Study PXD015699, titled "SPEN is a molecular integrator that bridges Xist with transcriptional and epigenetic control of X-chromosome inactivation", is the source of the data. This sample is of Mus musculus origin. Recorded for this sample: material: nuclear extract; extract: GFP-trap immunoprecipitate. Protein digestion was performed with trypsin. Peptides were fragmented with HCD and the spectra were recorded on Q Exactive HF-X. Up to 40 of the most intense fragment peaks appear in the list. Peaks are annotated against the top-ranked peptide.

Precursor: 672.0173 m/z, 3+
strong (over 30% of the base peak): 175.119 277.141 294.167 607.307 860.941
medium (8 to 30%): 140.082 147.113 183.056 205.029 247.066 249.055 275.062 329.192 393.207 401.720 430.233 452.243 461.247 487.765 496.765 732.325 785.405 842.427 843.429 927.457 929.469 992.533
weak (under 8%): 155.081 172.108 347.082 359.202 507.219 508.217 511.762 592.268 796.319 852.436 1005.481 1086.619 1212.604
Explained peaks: [(175.119, "y1"), (329.192, "y3"), (401.720, "y7 2+"), (430.233, "y8 2+"), (511.762, "y9 2+"), (860.941, "y17 2+"), (294.167, "b2"), (461.247, "b9 2+"), (992.533, "b10"), (496.765, "b10 2+"), (1212.604, "b12"), (843.429, "b16 2+"), (785.405, "y7-NH3"), (393.207, "y7-NH3 2+"), (842.427, "y8-NH3"), (1005.481, "y9-NH3"), (852.436, "y17-NH3 2+"), (277.141, "b2-NH3"), (452.243, "b9-H2O 2+"), (487.765, "b10-H2O 2+"), (155.081, "int. GP")]
Potential peptides:
- HRPLSVGSSAYGPGYRPGR | highly likely
PTMs: none
Molecular formula: C88H136N30O25
Calculated monoisotopic mass: 2013.0293 Da
Mass error: +0.4 ppm
Share of listed intensity explained: 62%
Bonds covered: 7 of 18
Source protein: Protein Shroom3 (Shroom3, Q9QXN0)
Species: Mus musculus
Measured neutral mass: 2013.030 Da